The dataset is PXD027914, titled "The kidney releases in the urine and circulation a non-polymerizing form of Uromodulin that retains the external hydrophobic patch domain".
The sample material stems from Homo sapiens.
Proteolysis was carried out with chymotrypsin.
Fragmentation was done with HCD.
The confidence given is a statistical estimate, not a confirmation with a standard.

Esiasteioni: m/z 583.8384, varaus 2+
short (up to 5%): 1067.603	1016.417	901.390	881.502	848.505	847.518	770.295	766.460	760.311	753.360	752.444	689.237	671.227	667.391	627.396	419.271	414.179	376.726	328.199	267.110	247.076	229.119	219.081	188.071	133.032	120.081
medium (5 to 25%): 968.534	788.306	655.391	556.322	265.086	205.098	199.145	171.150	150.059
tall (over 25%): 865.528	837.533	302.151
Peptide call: VVSNRVPIPW (confident, 99%)
Formula: C55H87N15O13
Bonds covered: 8 of 9
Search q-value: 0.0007
From protein: Tripeptidyl-peptidase 1 (TPP1, O14773)
Species: Homo sapiens
Observed mass: 1165.662 Da
Labelled peaks: y_1 at 205.098; y_2 at 302.151; y_7 at 881.502; y_8 at 968.534; y_9 at 1067.603; b_2 at 199.145; b_5 at 556.322; b_6 at 655.391; b_6(2+) at 328.199; b_7 at 752.444; b_7(2+) at 376.726; b_8 at 865.528; b_8-H2O at 847.518; b_8-NH3 at 848.505; a_2 at 171.150; a_6 at 627.396; a_8 at 837.533